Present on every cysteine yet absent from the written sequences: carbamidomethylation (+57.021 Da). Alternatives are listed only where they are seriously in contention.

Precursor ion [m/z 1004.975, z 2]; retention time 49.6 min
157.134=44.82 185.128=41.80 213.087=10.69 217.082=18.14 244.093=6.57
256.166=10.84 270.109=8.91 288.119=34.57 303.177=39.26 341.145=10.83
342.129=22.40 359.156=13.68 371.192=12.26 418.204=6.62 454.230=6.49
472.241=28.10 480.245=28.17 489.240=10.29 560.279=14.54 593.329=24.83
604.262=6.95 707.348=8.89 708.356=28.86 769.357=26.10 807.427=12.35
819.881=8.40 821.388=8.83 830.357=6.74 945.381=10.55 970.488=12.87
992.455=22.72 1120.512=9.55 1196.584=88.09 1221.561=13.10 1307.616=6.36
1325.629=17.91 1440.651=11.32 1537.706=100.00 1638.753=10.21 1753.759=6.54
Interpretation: AIADTPDEPEYVDIGFEK (0.99)
Modifications: none
Elemental formula: C90H133N19O33
Monoisotopic mass: 2007.9313 Da
Matched intensity: 77%
Bond coverage: 12 of 17
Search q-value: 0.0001
Protein match: Argininosuccinate synthase (argG, P77973)
Organism: Synechocystis sp.
Measured neutral mass: 2007.935 Da
Peak labels: y(13) (1537.706); y(10) (1196.584); a(2) (157.134); b(2) (185.128); int ADT (288.119); y(6) (708.356); y(4) (480.245); b(5) (472.241); y(13)^2 (769.357); y(5) (593.329); int PDE (342.129); int DT (217.082); y(11) (1325.629); y(8) (970.488); y(7) (807.427); b(4) (371.192); y(12) (1440.651); b(3) (256.166); int PD (213.087); y(14) (1638.753); int ADT-18 (270.109); y(14)^2 (819.881); int PEYVD (604.262); b(5)-18 (454.230); y(11)-18 (1307.616)

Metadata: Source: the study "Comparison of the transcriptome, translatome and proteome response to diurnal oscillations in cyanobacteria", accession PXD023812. Sample origin: Synechocystis sp. PCC 6803 substr. GT-I. Digestion was done with trypsin. Spectra were recorded on Q Exactive HF using HCD fragmentation.